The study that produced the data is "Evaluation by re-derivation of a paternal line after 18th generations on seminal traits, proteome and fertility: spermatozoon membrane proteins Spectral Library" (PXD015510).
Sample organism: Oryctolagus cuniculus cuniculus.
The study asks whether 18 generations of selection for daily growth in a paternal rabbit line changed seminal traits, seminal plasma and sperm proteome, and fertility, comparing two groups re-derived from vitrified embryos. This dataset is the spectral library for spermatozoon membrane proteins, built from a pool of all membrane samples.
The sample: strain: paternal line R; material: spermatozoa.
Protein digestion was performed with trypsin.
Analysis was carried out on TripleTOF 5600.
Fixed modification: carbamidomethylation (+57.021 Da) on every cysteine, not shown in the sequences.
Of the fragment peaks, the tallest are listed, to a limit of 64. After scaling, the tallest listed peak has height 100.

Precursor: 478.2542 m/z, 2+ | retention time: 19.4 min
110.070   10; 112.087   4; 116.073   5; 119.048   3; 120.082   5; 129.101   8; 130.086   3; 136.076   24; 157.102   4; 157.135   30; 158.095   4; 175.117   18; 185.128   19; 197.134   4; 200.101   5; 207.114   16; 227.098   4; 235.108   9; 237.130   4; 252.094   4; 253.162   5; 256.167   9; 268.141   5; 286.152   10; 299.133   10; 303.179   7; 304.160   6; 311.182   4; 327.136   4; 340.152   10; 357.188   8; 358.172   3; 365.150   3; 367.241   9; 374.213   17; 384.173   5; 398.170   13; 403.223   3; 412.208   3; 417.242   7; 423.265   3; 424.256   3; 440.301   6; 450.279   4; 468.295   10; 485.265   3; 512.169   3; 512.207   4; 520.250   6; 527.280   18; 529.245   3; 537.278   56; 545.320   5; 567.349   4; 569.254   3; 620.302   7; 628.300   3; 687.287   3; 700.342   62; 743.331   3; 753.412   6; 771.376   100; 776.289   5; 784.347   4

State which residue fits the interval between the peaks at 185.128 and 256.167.
The residue mass of alanine (A) is 71.037, which matches the gap of 71.039.

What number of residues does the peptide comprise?
Residue count: 8.

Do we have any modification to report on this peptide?
Negative.

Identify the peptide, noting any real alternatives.
ALAYYAQR
Estimated confidence: 99%

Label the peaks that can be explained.
mz,ion
112.087,immonium R-NH3
136.076,immonium Y
157.135,a2
158.095,y1-NH3
175.117,y1
185.128,b2
207.114,int AY-CO
235.108,int AY
256.167,b3
286.152,y2-NH3
303.179,y2
327.136,int YY
357.188,y3-NH3
374.213,y3
398.170,int AYY
520.250,y4-NH3
537.278,y4
700.342,y5
771.376,y6